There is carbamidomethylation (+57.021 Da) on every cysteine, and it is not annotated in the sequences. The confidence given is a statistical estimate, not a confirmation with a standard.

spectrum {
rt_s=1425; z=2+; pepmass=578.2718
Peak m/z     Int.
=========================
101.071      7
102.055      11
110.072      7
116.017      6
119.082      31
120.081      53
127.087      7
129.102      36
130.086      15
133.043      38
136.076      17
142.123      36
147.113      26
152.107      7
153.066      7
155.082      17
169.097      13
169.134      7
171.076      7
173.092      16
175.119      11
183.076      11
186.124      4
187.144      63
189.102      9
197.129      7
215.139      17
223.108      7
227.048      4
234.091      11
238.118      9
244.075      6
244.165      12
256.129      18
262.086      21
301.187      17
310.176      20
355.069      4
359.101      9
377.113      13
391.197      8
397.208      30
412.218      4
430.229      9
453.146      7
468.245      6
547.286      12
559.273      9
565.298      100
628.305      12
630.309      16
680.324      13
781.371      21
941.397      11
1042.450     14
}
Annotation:
y1 +K 147.113
y2 +Y 310.176
y3 +S 397.208
y4 +A 468.245
y5 +P 565.298
y6 +D 680.324
y7 +T 781.371
y8 +C 941.397
y9 +T 1042.450
b2 +IT 215.139
y1-H2O 129.102
y1-NH3 130.086
y5-H2O 547.286
b2-H2O 197.129
a2 187.144
int PA 169.097
int TC-CO 234.091
int PAS-H2O 238.118
int TC-H2O 244.075
int PAS 256.129
int TC 262.086
int CTD-H2O 359.101
int CTD 377.113
immonium C(cam) 133.043
immonium Y 136.076
Likeliest peptide: ITCTDPASYK
Match confidence: 99%
Lower-ranked matches: none close
Modified residues: only the fixed ones
Chemical formula: C49H78N12O18S
Monoisotopic mass: 1154.5278 Da
Precursor mass error: +1.1 ppm
Matched intensity: 60%
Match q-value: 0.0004
Protein: Aggrecan core protein (ACAN, F7C3C6)
Position in protein: 2636-2645

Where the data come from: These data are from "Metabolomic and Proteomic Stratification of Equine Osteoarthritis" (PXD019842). The sample under study is from Equus caballus. The sample: material: synovial fluid; extract: native (no depletion). The protein sample was treated with trypsin for digestion. Analysis was carried out on Q Exactive.